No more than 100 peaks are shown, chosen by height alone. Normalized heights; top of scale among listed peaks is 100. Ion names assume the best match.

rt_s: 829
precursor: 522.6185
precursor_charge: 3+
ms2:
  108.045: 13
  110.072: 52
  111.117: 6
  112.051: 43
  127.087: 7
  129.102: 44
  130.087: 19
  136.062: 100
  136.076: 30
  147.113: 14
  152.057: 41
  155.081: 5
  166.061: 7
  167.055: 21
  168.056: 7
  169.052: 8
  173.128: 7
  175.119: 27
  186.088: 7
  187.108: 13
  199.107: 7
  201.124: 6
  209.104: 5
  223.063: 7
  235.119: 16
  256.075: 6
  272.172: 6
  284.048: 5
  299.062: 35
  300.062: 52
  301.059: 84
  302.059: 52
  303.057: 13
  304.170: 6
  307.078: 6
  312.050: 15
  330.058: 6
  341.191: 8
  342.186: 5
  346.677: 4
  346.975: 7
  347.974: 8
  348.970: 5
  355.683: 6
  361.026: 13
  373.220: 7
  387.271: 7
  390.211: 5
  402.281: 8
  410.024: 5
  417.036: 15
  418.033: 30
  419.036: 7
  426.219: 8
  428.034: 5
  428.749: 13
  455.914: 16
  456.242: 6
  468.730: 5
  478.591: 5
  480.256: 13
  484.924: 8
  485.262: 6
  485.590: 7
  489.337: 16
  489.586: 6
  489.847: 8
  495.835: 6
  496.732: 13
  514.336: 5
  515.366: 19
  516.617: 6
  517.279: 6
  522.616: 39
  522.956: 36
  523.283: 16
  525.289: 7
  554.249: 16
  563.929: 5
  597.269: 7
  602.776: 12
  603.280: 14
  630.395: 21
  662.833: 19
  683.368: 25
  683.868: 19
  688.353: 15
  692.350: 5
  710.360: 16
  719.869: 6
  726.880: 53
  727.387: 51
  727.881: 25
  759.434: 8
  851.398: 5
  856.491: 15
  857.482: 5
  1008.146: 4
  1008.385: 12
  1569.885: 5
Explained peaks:
147.113	y1 +K
402.281	y3 +VR
515.366	y4 +L
630.395	y5 +D
759.434	y6 +E
856.491	y7 +P
428.749	y7^2
683.368	y11^2
455.914	y11^3
726.880	y12^2 +S
484.924	y12^3
201.124	b2 +IS
710.360	b6
355.683	b6^2
468.730	b8^2 +PE
129.102	y1-H2O
130.087	y1-NH3
692.350	b6-H2O
346.677	b6-H2O^2
173.128	a2
516.617	p-H2O^3
522.616	p^3
110.072	imm. H
485.262	y12^3 iso1
683.868	y11^2 iso1
727.387	y12^2 iso1
First choice: ISHRDTPEDLVRK
Confidence: 99%
Chemical formula: C66H112N22O22
Error: +1.0 ppm
Share of listed intensity explained: 31%
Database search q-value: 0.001
Species: Caulobacter vibrioides
Neutral mass: 1564.834 Da
Residues whose order the peaks leave open: H3-T6, V11-R12

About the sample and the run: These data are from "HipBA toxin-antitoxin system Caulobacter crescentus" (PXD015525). The sample was sourced from Caulobacter vibrioides NA1000. Cells lysed by pressure disruption, TCA/acetone protein precipitation, Lys-C/trypsin digestion, SCX fractionation, Fe-IMAC phosphopeptide enrichment; nano-LC C18 reversed phase, Q Exactive data-dependent MS/MS, positive mode. Sample details: strain: NA1000; material: cells; genotype: wild type; time: exponential phase; medium: PYE; extract: SCX fraction, IMAC phosphopeptide enrichment. Peptides were produced with trypsin as the protease. Acquired on Q Exactive with HCD.